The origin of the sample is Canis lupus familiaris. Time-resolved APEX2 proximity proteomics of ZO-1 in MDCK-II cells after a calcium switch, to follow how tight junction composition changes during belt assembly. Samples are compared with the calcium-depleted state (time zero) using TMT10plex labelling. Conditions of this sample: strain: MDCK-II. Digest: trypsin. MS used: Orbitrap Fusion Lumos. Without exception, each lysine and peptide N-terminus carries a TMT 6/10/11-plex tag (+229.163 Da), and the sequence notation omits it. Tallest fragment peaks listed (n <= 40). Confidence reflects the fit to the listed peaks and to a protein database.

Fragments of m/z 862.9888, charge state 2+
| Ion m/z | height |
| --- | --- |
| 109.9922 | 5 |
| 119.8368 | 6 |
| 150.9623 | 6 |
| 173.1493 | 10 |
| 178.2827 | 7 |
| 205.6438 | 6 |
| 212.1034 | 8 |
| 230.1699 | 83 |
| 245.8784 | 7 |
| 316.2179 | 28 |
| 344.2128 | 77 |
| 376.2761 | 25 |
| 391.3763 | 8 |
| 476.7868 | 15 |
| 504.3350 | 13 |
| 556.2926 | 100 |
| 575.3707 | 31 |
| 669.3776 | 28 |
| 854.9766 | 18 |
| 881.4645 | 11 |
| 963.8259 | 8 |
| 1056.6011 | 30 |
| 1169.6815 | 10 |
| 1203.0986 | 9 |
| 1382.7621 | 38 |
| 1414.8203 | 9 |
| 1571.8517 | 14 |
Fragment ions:
ion	m/z
y1	376.28
y2	504.34
y3	575.37
y8	1056.60
y9	1169.68
b1	344.21
b3	556.29
b4	669.38
a1	316.22
internal PN	212.10
tag ion	230.17
Interpretation: NPDLPNAAQAQK (99%)
Modified residues: only the fixed ones; Chemical formula: C69[13C]8H127N19[15N]2O23; Error: +0.4 ppm; Bond coverage: 6 of 11; Neutral mass: 1723.963 Da